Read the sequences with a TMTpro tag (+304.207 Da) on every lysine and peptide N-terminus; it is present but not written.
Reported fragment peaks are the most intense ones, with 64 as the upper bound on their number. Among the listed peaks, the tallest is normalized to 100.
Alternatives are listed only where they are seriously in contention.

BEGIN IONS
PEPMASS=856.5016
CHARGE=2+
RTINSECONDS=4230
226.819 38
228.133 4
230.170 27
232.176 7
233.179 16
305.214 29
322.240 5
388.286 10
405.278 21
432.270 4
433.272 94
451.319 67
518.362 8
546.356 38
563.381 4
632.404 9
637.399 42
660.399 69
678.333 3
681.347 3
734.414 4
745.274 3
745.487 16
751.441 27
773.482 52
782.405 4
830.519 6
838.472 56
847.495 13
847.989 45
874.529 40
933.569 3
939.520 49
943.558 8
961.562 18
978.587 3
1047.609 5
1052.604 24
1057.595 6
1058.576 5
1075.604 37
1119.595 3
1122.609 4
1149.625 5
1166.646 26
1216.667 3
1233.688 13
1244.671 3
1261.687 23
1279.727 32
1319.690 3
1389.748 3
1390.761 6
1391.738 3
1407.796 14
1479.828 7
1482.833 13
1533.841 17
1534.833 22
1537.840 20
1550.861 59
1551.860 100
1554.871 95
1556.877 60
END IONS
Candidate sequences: {"QLNLTSNWK": 0.99}
Monoisotopic mass: 1710.9914 Da
Mass error: -1.6 ppm
Explained intensity: 61%
Stretches of unproven order: none
Fragment matches: [(433.272, "b1"), (660.399, "b3"), (451.319, "y1"), (838.472, "y4"), (773.482, "b4"), (939.520, "y5"), (847.989, "precursor-NH3 2+"), (637.399, "y2"), (874.529, "b5"), (546.356, "b2"), (1075.604, "b7"), (1279.727, "y8"), (305.214, "intact tag"), (751.441, "y3"), (1166.646, "y7"), (1052.604, "y6"), (1261.687, "b8"), (405.278, "a1"), (961.562, "b6"), (745.487, "a4"), (1233.688, "a8"), (847.495, "precursor-H2O 2+"), (632.404, "a3"), (518.362, "a2"), (943.558, "b6-H2O"), (1057.595, "b7-H2O"), (1047.609, "a7"), (1149.625, "y7-NH3"), (1058.576, "b7-NH3"), (734.414, "y3-NH3"), (228.133, "internal LN"), (933.569, "a6")]

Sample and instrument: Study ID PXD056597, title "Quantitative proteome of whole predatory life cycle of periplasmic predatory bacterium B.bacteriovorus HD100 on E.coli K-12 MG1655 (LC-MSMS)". Material from Bdellovibrio bacteriovorus HD100 was analysed. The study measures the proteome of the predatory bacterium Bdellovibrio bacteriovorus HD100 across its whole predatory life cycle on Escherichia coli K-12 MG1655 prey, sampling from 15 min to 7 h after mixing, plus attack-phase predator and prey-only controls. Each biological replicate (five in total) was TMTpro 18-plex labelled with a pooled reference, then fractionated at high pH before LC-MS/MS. Experimental condition: strain: HD100 and K-12 MG1655; material: cell pellet; genotype: wild type; medium: Ca/HEPES buffer. Protein cleavage by trypsin. What were the spectra measured on? Orbitrap Fusion Lumos.